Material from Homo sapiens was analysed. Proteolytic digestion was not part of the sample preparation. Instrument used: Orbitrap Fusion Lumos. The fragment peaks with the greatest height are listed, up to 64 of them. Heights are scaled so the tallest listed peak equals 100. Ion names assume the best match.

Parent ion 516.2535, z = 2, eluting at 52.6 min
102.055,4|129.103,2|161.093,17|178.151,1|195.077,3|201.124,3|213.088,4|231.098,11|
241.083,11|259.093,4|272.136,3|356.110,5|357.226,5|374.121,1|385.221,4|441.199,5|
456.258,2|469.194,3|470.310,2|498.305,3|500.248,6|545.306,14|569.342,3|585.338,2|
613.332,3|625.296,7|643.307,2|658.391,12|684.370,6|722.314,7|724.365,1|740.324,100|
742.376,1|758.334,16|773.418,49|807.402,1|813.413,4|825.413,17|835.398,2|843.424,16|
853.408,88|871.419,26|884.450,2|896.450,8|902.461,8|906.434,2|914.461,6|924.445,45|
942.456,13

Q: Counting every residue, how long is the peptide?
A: A total of 9 residues.

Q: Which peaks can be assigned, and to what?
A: 161.093: y2, 545.306: y5, 658.391: y6, 773.418: y7, 902.461: y8, 259.093: b2, 374.121: b3, 643.307: b5, 758.334: b6, 871.419: b7, 942.456: b8, 884.450: y8-18, 241.083: b2-18, 356.110: b3-18, 469.194: b4-18, 625.296: b5-18, 740.324: b6-18, 853.408: b7-18, 924.445: b8-18, 102.055: a1, 231.098: a2, 843.424: a7, 914.461: a8, 272.136: internal RD, 385.221: internal DIR, 456.258: internal RDLA, 498.305: internal IRDL, 500.248: internal DIRD

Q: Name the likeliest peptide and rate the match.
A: EEDIRDLAA
Confidence: 99%

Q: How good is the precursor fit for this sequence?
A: Calc. m/z 516.2538, error -0.6 ppm.

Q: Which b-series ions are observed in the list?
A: b2, b3, b5, b6, b7 and b8.